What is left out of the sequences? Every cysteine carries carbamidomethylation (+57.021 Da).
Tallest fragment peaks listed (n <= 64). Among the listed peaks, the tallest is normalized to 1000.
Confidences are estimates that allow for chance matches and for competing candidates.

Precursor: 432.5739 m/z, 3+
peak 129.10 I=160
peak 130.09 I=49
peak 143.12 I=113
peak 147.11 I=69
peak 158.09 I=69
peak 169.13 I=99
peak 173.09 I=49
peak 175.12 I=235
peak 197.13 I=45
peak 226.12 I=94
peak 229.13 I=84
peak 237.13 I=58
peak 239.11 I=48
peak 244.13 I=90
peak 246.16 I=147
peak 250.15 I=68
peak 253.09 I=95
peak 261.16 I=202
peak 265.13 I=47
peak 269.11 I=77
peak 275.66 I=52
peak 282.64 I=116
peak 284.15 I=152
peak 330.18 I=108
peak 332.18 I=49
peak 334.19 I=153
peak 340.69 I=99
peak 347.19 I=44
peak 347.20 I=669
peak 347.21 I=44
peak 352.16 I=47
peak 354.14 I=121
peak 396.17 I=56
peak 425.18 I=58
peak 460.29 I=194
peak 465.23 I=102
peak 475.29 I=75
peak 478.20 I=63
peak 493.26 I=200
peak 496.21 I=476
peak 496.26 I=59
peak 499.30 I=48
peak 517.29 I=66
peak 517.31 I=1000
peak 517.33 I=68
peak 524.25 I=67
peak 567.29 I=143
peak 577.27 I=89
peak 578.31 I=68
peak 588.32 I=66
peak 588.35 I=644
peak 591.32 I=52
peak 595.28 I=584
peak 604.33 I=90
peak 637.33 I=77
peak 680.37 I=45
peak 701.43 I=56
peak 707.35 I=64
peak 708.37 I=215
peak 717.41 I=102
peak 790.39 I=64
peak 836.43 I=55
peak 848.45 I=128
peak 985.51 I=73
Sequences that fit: {"AATHDVLAGLTAR": 0.99}
Formula: C55H94N18O18
Error: +0.4 ppm
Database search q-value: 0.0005
Source protein: RNA polymerase sigma factor RpoD (rpoD, P00579)
Location: 542-554
Neutral mass: 1294.700 Da
Residues whose order the peaks leave open: A1-T3, H4-D5
Assigned peaks: 158.09 y1-NH3, 173.09 internal AT, 175.12 y1, 226.12 b3-H2O, 229.13 y2-NH3, 239.11 internal TH, 244.13 b3, 246.16 y2, 250.15 y5-H2O²⁺, 253.09 internal HD, 330.18 y3-NH3, 347.20 y3, 352.16 internal HDV, 354.14 internal THD, 425.18 internal ATHD, 460.29 y4, 478.20 b5-H2O, 496.21 b5, 499.30 y5-H2O, 517.31 y5, 567.29 a6, 577.27 b6-H2O, 588.35 y6, 595.28 b6, 604.33 y12-NH3²⁺, 680.37 a7, 701.43 y7, 708.37 b7, 836.43 b9

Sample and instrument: Sample organism: Escherichia coli. Recorded for this sample: run type: fraction series; strain: K12; material: affinity pull-down eluate from cell lysate; genotype: SPA-tagged rpoB; treatment: anti-FLAG pull-down, bait RpoB; extract: sulfo-SDA crosslinked tryptic peptides, peptide size exclusion fraction; fraction: SEC fraction 10. Enzyme used for proteolysis: trypsin. Source instrument: Orbitrap Fusion Lumos.